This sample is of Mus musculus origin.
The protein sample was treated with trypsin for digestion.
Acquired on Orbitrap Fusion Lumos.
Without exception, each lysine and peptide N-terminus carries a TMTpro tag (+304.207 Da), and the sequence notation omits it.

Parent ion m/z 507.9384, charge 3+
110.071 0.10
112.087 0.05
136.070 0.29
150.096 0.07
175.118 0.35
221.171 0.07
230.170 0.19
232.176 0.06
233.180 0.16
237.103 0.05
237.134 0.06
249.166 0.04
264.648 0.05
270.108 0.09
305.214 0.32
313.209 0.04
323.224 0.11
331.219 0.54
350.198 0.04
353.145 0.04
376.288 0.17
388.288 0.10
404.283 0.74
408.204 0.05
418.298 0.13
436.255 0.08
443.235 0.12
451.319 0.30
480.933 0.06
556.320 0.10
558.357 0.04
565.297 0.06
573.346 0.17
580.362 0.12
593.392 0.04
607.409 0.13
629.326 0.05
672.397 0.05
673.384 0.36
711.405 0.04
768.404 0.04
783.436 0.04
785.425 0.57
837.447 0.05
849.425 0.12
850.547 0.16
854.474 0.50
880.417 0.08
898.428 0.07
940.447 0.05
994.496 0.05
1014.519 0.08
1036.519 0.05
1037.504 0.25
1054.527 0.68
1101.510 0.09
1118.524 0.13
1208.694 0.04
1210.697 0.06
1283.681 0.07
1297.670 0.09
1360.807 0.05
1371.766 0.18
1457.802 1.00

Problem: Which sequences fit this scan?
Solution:
- VPGDM[+15.9949]EIERR (0.99)

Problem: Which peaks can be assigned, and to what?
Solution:
m/z 175.118: y1
m/z 331.219: y2
m/z 573.346: y4
m/z 849.425: y6
m/z 1118.524: y9
m/z 404.283: b1
m/z 558.357: b3
m/z 673.384: b4
m/z 313.209: y2-H2O
m/z 443.235: y3-NH3
m/z 556.320: y4-NH3
m/z 785.425: y6-CH4SO
m/z 1054.527: y9-CH4SO
m/z 376.288: a1
m/z 270.108: int PGD
m/z 112.087: imm R-NH3
m/z 305.214: intact tag

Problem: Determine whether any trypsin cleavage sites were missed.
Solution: 1 skipped, after R9.

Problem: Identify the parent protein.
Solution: Cytoglobin (Cygb, Q9CX80), residues 4 to 13.